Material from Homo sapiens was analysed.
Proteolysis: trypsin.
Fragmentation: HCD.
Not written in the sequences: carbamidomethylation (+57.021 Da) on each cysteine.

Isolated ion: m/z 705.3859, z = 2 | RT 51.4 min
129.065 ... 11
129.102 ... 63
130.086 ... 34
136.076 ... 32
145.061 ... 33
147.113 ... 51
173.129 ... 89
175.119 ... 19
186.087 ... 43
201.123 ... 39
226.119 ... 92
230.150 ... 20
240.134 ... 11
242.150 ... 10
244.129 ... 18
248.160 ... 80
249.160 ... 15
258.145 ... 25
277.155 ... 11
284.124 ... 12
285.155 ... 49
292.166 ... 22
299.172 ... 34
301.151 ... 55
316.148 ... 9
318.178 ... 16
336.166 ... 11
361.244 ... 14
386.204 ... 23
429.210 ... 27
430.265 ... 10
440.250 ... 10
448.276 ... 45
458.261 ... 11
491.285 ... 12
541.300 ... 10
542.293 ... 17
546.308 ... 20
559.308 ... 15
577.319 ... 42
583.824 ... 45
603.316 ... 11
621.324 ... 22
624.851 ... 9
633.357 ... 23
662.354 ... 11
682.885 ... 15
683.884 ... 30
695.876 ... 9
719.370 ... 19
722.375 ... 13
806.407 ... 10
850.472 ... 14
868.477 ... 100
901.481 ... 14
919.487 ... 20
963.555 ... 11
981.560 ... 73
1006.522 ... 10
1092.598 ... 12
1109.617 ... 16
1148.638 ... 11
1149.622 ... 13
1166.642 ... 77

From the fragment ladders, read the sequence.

Precursor neutral mass is 1408.757 Da (m/z 705.3859, charge state 2+).

y ions, from the C-terminus, starting at water plus a proton (19.018):
y1 147.113: +128.095 = K
y2 248.160: +101.047 = T
y3 361.244: +113.084 = L/I
y4 448.276: +87.032 = S
y5 577.319: +129.043 = E
y7 868.477: +291.158 = a gap (could be K + Y, in either order)
y8 981.560: +113.083 = L/I
y9 1109.617: +128.057 = Q
y10 1166.642: +57.025 = G
Last y ion to MH+: 243.12 = a gap (could be D + K, or R + S, in either order)

b series, read from the N-terminus, starting from a proton (1.007):
b 145.061: +144.054 = a gap (could be G + S, in either order)
b 244.129: +99.068 = V
b 301.151: +57.022 = G
b 429.210: +128.059 = Q
b 542.293: +113.083 = L/I

These steps get as far as {144.054}VGQL{291.158}ESLTK, leaving the gaps open. Leu and Ile weigh the same, so both are written L.

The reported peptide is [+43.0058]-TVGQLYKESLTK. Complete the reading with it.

The gap of 144.054 is [+43.0058]-T, calculated 144.053.
The gap of 291.158 is YK, calculated 291.158.
Its calculated mass is 1408.756 Da, and the precursor gives 1408.757.

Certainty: very strong, 99%
Peak labels:
129.10 y1-H2O
130.09 y1-NH3
136.08 imm Y
145.06 b1
147.11 y1
173.13 SL-CO internal
186.09 GQ internal
201.12 SL internal
226.12 b2-H2O
230.15 y2-H2O
240.13 KE-H2O internal
242.15 QL internal
244.13 b2
248.16 y2
249.16 LY-CO internal
258.15 KE internal
277.16 LY internal
285.16 VGQ internal
292.17 YK internal
299.17 GQL internal
301.15 b3
361.24 y3
429.21 b4
430.27 y4-H2O
448.28 y4
458.26 KESL internal
491.29 y8++
542.29 b5
546.31 y9-H2O++
559.31 y5-H2O
577.32 y5
583.82 y10++
624.85 y11-NH3++
633.36 y11++
850.47 y7-H2O
868.48 y7
963.56 y8-H2O
981.56 y8
1092.60 y9-NH3
1109.62 y9
1148.64 y10-H2O
1149.62 y10-NH3
1166.64 y10